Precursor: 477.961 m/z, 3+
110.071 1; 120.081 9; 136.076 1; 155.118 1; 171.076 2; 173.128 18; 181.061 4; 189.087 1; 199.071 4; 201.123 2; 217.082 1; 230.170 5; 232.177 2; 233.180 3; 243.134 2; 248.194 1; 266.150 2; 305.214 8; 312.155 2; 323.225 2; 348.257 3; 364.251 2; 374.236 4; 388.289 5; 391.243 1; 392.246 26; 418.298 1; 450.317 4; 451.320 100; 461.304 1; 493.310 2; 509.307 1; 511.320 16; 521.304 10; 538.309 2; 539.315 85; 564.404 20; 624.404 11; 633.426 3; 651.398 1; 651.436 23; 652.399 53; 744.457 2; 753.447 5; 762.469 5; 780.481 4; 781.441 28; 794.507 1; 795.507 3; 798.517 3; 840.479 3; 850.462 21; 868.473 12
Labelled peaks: 451.320 -> y1 +K(tmtpro) | 564.404 -> y2 +L | 651.436 -> y3 +S | 780.481 -> y4 +E | 392.246 -> b1 +(tmtpro)-S | 539.315 -> b2 +F | 652.399 -> b3 +L | 781.441 -> b4 +E | 868.473 -> b5 +S | 633.426 -> y3-H2O | 762.469 -> y4-H2O | 521.304 -> b2-H2O | 850.462 -> b5-H2O | 364.251 -> a1 | 511.320 -> a2 | 624.404 -> a3 | 753.447 -> a4 | 840.479 -> a5 | 173.128 -> int SL-CO | 189.087 -> int ES-CO | 199.071 -> int ES-H2O | 201.123 -> int SL | 217.082 -> int ES | 243.134 -> int LE | 120.081 -> immonium F | 305.214 -> intact tag
Candidate: (tmtpro)-SFLESLK(tmtpro)
P(correct): 0.99
PTMs: a TMTpro tag on the N-terminus and a TMTpro tag on K7 | Calculated monoisotopic mass: 1430.8630 Da | Bond coverage: 6 of 6 | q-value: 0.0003 | Observed mass: 1430.861 Da | Stretches of unproven order: none

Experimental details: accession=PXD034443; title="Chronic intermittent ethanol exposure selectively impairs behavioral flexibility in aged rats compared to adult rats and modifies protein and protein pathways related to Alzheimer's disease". The material is from Rattus norvegicus. The digesting enzyme was trypsin. For these measurements the instrument was Q Exactive HF.